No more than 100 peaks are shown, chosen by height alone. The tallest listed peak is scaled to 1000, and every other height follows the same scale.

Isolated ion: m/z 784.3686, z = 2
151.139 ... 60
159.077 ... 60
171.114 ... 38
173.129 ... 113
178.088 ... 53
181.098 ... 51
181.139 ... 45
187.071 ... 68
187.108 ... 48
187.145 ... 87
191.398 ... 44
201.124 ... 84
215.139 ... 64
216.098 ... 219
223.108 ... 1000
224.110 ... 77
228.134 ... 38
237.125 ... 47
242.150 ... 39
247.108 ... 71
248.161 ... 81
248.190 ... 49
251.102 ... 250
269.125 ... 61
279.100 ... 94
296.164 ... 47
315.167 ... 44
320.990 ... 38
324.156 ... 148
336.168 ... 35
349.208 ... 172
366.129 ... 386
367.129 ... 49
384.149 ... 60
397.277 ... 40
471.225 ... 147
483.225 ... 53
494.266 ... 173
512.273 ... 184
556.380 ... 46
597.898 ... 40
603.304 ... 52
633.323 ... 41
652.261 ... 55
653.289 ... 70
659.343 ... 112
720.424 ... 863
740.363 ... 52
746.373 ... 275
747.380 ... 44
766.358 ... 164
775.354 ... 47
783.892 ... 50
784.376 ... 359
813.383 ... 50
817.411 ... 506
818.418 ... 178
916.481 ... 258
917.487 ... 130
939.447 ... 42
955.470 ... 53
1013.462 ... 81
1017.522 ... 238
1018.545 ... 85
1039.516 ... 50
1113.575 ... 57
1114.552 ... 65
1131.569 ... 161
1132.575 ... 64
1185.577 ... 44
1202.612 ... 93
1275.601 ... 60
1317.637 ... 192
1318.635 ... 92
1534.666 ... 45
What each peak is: [(223.108, "a2"), (817.411, "y7"), (366.129, "b3"), (746.373, "y6"), (916.481, "y8"), (251.102, "b2"), (1017.522, "y9"), (216.098, "int NT"), (1317.637, "y12"), (512.273, "y4"), (818.418, "y7 iso1"), (494.266, "y4-H2O"), (349.208, "y3"), (1131.569, "y10"), (917.487, "y8 iso1"), (173.129, "int TV-CO"), (659.343, "y5"), (279.100, "int YD"), (1202.612, "y11"), (1318.635, "y12 iso1"), (201.124, "int TV"), (248.161, "y2"), (224.110, "a2 iso1"), (187.071, "int DA"), (1114.552, "y10-NH3"), (1132.575, "y10 iso1"), (159.077, "int AS"), (652.261, "b6"), (367.129, "b3 iso1"), (315.167, "int NTV"), (1185.577, "y11-NH3"), (747.380, "y6 iso1"), (171.114, "int VA")]
Possible peptides: {"SYDANTVASFYTTK": "confident, 99%"}
PTMs: none | Formula: C70H102N16O25 | Theoretical neutral mass: 1566.7202 Da | Error: +1.6 ppm | Backbone bonds with an ion: 11 of 13 | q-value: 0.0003 | Protein's organism: Homo sapiens | Neutral mass: 1566.723 Da

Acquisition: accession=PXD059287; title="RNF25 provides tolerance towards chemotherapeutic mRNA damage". Species of origin: Homo sapiens. The sample: strain: HAP1; material: cells; dose: 5 µM; time: 4 hours; extract: diGly (ubiquitin remnant) peptide enrichment. The enzyme used for digestion was trypsin. For these measurements the instrument was Q Exactive Plus and fragmentation was done by HCD.